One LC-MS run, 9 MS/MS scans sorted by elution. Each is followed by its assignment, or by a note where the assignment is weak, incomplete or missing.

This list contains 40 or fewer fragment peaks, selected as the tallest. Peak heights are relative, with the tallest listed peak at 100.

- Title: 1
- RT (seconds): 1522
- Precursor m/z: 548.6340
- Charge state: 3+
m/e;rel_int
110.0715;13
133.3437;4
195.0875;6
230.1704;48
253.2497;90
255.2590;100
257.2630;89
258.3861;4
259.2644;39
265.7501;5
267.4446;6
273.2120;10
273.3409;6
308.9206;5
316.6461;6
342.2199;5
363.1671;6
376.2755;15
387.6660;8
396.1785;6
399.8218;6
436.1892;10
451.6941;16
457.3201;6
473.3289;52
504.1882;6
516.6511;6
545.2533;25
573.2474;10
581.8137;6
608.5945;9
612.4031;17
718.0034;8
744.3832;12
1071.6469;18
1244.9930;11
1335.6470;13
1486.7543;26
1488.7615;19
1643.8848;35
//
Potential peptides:
1. [+229.1629]-C[+45.9877]GHSNQLRPK[+229.1629] (probable, 90%)
Annotated peaks: 110.07: imm(H); 230.17: cleaved tag; 376.28: y1; 387.67: b5^2+; 436.19: b2; 451.69: b6^2+; 473.33: y2; 545.25: a3; 573.25: b3; 612.40: y3-NH3; 1071.65: y7; 1643.88: precursor

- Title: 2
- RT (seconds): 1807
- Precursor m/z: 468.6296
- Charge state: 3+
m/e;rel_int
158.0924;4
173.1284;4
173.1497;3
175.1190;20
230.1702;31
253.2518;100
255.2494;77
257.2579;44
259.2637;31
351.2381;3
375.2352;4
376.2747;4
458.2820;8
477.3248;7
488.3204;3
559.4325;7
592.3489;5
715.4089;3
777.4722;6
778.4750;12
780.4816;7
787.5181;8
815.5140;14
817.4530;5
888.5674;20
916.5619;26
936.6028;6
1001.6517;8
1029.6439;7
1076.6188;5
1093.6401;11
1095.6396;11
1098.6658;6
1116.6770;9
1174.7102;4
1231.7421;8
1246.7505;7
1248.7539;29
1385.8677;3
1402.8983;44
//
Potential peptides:
1. (tmt)-K(tmt)NNTISLR (confident, 99%)
Annotated peaks: 158.09: y1-NH3; 175.12: y1; 230.17: cleaved tag; 351.24: b2^2+; 375.24: y3; 488.32: y4; 559.43: a1; 787.52: a3; 815.51: b3; 817.45: y7; 888.57: a4; 916.56: b4; 1001.65: a5; 1029.64: b5; 1098.67: b6-H2O; 1116.68: b6

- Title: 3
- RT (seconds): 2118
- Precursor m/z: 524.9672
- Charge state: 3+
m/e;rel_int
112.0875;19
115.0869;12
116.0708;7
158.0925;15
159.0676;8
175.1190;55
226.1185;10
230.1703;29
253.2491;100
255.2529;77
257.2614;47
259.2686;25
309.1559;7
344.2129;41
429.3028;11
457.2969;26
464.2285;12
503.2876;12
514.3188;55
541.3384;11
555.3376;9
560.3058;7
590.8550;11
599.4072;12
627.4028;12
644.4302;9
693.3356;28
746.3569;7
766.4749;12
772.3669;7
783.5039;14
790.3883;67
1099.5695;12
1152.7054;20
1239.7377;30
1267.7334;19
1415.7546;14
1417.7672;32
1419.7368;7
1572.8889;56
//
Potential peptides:
1. (tmt)-NLGLRPGATASMR (confident, 99%)
Annotated peaks: 112.09: imm(R-NH3); 158.09: y1-NH3; 175.12: y1; 226.12: internal PGA; 230.17: cleaved tag; 344.21: b1; 429.30: a2; 457.30: b2; 464.23: y4; 514.32: b3; 555.34: b9^2+; 590.86: b10^2+; 599.41: a4; 627.40: b4; 693.34: y7; 766.47: b5-NH3; 783.50: b5; 790.39: y8; 1099.57: y11-NH3; 1239.74: a11; 1267.73: b11; 1572.89: precursor

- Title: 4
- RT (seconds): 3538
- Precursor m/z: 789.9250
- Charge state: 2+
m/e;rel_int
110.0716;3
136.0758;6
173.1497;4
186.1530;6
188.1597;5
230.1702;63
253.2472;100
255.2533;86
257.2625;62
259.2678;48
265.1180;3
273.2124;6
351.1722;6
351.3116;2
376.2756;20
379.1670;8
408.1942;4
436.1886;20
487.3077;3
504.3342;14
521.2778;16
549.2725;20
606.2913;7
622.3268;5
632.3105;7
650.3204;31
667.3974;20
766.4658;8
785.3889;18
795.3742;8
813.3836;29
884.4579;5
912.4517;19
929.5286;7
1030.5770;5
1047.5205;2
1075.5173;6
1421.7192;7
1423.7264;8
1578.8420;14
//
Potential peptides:
1. [+229.1629]-C[+45.9877]GLTYVYQK[+229.1629] (probable, 90%)
Annotated peaks: 136.08: imm(Y); 230.17: cleaved tag; 351.17: a1; 376.28: y1; 379.17: b1; 408.19: a2; 436.19: b2; 487.31: y2-NH3; 504.33: y2; 521.28: a3; 549.27: b3; 622.33: a4; 632.31: b4-H2O; 650.32: b4; 667.40: y3; 766.47: y4; 785.39: a5; 795.37: b5-H2O; 813.38: b5; 884.46: a6; 912.45: b6; 929.53: y5; 1030.58: y6; 1047.52: a7; 1075.52: b7; 1578.84: precursor

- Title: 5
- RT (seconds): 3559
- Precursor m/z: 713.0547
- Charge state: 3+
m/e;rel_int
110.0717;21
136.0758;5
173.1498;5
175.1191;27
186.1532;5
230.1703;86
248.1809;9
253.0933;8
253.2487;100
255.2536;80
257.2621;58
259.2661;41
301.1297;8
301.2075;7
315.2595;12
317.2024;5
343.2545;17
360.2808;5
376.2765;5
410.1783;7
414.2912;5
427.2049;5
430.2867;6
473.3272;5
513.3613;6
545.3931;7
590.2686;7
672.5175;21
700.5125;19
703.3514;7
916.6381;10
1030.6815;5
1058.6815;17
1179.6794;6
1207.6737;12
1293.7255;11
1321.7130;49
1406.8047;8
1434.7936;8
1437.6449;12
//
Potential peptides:
1. [+229.1629]-LK[+229.1629]PFNC[+45.9877]NLLYHDR (probable, 90%)
Annotated peaks: 110.07: imm(H); 136.08: imm(Y); 175.12: y1; 230.17: cleaved tag; 315.26: a1; 343.25: b1; 410.18: y3-NH3; 427.20: y3; 590.27: y4; 672.52: a2; 700.51: b2; 703.35: y5; 1030.68: a5; 1058.68: b5; 1179.68: a6; 1207.67: b6; 1293.73: a7; 1321.71: b7; 1406.80: a8; 1434.79: b8; 1437.64: y11

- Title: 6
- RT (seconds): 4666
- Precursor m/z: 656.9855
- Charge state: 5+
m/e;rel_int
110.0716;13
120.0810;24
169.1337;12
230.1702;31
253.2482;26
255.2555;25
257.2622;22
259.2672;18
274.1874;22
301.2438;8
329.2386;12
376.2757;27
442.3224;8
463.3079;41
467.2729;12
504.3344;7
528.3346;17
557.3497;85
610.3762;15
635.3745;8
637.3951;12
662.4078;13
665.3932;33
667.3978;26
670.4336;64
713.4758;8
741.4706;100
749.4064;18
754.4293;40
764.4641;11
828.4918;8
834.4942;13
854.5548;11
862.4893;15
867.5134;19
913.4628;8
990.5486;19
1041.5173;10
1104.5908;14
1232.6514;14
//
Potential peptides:
1. (tmt)-VLDLAIPVNRPGQIQNQQSILSGFSK(tmt) (probable, 90%)
Annotated peaks: 120.08: imm(F); 230.17: cleaved tag; 301.24: a1; 329.24: b1; 376.28: y1; 442.32: b2; 463.31: y2; 467.27: internal PVNR; 557.35: b3; 610.38: y3; 667.40: y4; 670.43: b4; 713.48: a5; 741.47: b5; 754.43: y5; 854.55: b6; 867.51: y6

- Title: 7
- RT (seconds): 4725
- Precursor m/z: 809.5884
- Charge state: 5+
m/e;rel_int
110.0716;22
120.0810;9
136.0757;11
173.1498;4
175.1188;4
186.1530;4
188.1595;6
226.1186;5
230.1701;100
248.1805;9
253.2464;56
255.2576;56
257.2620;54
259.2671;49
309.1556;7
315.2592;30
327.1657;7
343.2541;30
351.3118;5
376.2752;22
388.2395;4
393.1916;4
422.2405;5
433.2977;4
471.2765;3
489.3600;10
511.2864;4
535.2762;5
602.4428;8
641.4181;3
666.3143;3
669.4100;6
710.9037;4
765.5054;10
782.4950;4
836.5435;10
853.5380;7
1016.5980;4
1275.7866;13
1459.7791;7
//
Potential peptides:
1. [+229.1629]-SAM[+15.9949]MVQSFK[+229.1629]PIYQMSQHVC[+45.9877]TFALYSHDMSR (possible, 55%)
Annotated peaks: 110.07: imm(H); 120.08: imm(F); 136.08: imm(Y); 175.12: y1; 230.17: cleaved tag; 388.24: b2; 393.19: y3; 471.28: b3-CH4SO; 535.28: b3; 666.31: b4

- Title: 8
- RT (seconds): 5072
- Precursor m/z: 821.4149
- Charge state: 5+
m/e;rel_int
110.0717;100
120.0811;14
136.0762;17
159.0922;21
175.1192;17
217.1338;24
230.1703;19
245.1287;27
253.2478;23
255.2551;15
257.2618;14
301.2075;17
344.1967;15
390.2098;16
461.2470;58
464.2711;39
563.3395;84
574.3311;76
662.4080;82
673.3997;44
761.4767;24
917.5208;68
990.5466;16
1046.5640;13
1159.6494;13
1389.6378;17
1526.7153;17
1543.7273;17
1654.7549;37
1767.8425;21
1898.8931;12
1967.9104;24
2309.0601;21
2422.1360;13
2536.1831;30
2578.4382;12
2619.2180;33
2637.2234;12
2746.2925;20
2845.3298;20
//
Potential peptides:
1. [+229.1629]-AYVVVNDSC[+45.9877]YHQLMSHWLNTHAVIEPFVIATNR (probable, 90%)
Annotated peaks: 110.07: imm(H); 120.08: imm(F); 136.08: imm(Y); 159.09: imm(W); 175.12: y1; 217.13: internal PF-CO; 230.17: cleaved tag; 245.13: internal PF; 301.21: b1; 344.20: internal PFV; 390.21: y3; 461.25: y4; 464.27: b2; 563.34: b3; 574.33: y5; 662.41: b4; 673.40: y6; 761.48: b5; 917.52: y8; 990.55: b7; 1046.56: y9; 1159.65: y10; 1389.64: b10; 1654.75: b12; 1767.84: b13; 1898.89: b14; 1967.91: b15-H2O; 2309.06: b17; 2422.14: b18; 2536.18: b19; 2619.22: b20-H2O; 2637.22: b20; 2845.33: b22

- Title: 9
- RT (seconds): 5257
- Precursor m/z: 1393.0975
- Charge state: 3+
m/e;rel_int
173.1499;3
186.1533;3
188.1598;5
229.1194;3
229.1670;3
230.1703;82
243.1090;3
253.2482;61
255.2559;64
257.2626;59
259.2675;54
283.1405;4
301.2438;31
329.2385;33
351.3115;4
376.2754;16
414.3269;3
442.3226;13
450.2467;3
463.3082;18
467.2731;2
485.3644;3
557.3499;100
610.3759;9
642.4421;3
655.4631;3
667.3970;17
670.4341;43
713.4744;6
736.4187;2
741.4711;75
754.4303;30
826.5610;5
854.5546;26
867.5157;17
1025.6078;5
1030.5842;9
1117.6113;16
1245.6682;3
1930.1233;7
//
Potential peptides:
1. (tmt)-VLDLAIPVNRPGQLQSFLLSGNQNQQSYLSGFSK(tmt) (probable, 90%)
Annotated peaks: 229.12: internal LD; 230.17: cleaved tag; 243.11: internal NQ; 283.14: internal PGQ; 301.24: a1; 329.24: b1; 376.28: y1; 414.33: a2; 442.32: b2; 463.31: y2; 467.27: internal PVNR; 557.35: b3; 610.38: y3; 642.44: a4; 667.40: y4; 670.43: b4; 713.47: a5; 736.42: y5-H2O; 741.47: b5; 754.43: y5; 826.56: a6; 854.55: b6; 867.52: y6; 1030.58: y7; 1117.61: y8; 1245.67: y9

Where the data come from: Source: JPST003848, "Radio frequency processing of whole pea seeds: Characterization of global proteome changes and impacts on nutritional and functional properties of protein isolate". Derived from Lathyrus oleraceus subsp. oleraceus. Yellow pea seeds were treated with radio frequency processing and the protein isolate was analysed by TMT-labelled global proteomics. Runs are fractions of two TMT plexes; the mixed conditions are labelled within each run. Conditions of this sample: material: seed protein isolate. For digestion, trypsin was used. Note that the instrument was Q Exactive.